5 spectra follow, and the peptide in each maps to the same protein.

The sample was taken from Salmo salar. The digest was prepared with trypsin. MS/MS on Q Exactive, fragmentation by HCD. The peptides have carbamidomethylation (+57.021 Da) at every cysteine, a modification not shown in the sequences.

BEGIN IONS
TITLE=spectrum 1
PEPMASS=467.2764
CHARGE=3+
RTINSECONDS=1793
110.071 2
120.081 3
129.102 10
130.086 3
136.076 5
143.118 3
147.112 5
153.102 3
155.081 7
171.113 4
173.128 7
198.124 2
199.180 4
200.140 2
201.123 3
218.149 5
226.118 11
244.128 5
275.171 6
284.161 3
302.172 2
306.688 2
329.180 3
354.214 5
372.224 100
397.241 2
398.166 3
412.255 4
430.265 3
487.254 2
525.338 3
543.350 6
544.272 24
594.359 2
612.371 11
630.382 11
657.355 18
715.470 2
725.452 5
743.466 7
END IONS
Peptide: KTVTLSIIGDPGAK
Conf.: almost certain
Peak annotations: {"y1-H2O": 129.10, "y1-NH3": 130.09, "internal IG-CO": 143.12, "y1": 147.11, "internal PG": 155.08, "internal IG": 171.11, "y2-H2O": 200.14, "y2-NH3": 201.12, "y2": 218.15, "internal PGA": 226.12, "y5^2": 244.13, "y3": 275.17, "internal TVT-H2O": 284.16, "internal TVT": 302.17, "b6-H2O^2": 306.69, "y7^2": 329.18, "y4-H2O": 354.21, "y4": 372.22, "b4-H2O": 412.26, "b4": 430.27, "y5": 487.25, "b5-H2O": 525.34, "b5": 543.35, "y6": 544.27, "b6-H2O": 612.37, "b6": 630.38, "y7": 657.36, "a7": 715.47, "b7-H2O": 725.45, "b7": 743.47}

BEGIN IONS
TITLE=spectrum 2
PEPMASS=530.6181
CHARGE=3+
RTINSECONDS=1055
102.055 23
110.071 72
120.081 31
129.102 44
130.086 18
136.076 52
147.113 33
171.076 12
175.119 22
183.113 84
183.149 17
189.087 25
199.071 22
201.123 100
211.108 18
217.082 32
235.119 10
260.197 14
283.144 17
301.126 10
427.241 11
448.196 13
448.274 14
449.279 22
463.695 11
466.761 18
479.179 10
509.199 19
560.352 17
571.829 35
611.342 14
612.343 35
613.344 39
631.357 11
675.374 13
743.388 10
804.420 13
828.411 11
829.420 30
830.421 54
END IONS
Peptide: FYHPLKEDGSLKR
Conf.: almost certain
Peak annotations: {"Imm-E": 102.06, "Imm-H": 110.07, "Imm-F": 120.08, "Imm-Y": 136.08, "y1": 175.12, "a2": 283.14, "y11^3": 427.24, "b3": 448.20, "y8^2": 466.76, "y5": 560.35, "y10^2": 571.83, "y11-H2O^2": 631.36, "y6": 675.37, "y7": 804.42}

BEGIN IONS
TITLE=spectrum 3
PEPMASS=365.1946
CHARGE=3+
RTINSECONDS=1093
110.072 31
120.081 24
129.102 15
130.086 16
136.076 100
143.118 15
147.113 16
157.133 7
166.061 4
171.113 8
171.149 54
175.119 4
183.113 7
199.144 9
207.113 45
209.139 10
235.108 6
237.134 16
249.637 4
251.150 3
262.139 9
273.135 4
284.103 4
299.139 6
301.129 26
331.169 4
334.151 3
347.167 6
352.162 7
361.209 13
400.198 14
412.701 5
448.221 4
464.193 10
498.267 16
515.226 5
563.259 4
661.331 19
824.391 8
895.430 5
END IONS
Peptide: VVAYYHVDK
Conf.: almost certain
Peak annotations: {"Imm-H": 110.07, "y1-H2O": 129.10, "y1-NH3": 130.09, "Imm-Y": 136.08, "internal VA-CO": 143.12, "y1": 147.11, "internal VA": 171.11, "a2": 171.15, "b2": 199.14, "internal AY-CO": 207.11, "internal HV-CO": 209.14, "internal AY": 235.11, "internal HV": 237.13, "y4^2": 249.64, "y2": 262.14, "internal YH-CO": 273.14, "internal YH": 301.13, "y5^2": 331.17, "internal HVD": 352.16, "y3": 361.21, "internal YHV": 400.20, "y6^2": 412.70, "y7^2": 448.22, "internal YYH": 464.19, "y4": 498.27, "internal YHVD": 515.23, "internal YYHV": 563.26, "y5": 661.33, "y6": 824.39, "y7": 895.43}

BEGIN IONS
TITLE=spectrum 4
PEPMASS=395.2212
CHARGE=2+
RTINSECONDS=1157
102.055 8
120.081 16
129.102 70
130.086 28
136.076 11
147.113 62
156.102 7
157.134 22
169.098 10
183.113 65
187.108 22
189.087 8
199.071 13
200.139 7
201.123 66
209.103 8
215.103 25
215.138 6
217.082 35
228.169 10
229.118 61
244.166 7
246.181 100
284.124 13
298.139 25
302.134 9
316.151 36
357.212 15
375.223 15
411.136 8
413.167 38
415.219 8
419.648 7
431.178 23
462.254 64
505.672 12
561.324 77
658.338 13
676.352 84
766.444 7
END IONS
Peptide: LDVSEVK
Conf.: almost certain
Peak annotations: {"Imm-E": 102.06, "y1-H2O": 129.10, "y1-NH3": 130.09, "y1": 147.11, "internal VS-H2O": 169.10, "internal VS": 187.11, "internal SE-CO": 189.09, "internal SE-H2O": 199.07, "a2": 201.12, "internal DV": 215.10, "internal SE": 217.08, "y2-H2O": 228.17, "b2": 229.12, "y2": 246.18, "internal DVS-H2O": 284.12, "internal VSE-H2O": 298.14, "internal DVS": 302.13, "internal VSE": 316.15, "y3-H2O": 357.21, "y3": 375.22, "b4": 415.22, "internal DVSE": 431.18, "y4": 462.25, "y5": 561.32, "y6-H2O": 658.34, "y6": 676.35}

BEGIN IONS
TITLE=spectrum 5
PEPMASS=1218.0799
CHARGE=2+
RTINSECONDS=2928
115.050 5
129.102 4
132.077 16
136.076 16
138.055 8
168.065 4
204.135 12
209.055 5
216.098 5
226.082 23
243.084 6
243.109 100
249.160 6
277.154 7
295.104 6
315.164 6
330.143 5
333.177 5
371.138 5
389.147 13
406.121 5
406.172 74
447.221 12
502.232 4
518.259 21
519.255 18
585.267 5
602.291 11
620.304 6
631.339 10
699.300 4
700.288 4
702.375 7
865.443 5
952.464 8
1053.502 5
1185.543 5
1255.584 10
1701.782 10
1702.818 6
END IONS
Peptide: NQYLTNPYSVAMTSYALANEGK
Conf.: almost certain
Peak annotations: {"y1-H2O": 129.10, "Imm-Y": 136.08, "y2": 204.14, "internal TN": 216.10, "b2-NH3": 226.08, "b2": 243.11, "internal YL-CO": 249.16, "internal YL": 277.15, "y3-H2O": 315.16, "y3": 333.18, "b3-NH3": 389.15, "b3": 406.17, "y4": 447.22, "b4-NH3": 502.23, "y5": 518.26, "b4": 519.26, "b5-H2O": 602.29, "b5": 620.30, "y6": 631.34, "y7": 702.38, "y8": 865.44, "y9": 952.46, "y12": 1255.58}

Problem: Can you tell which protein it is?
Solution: LOW QUALITY PROTEIN: complement C3 (LOC106586139, A0A1S3PMF1).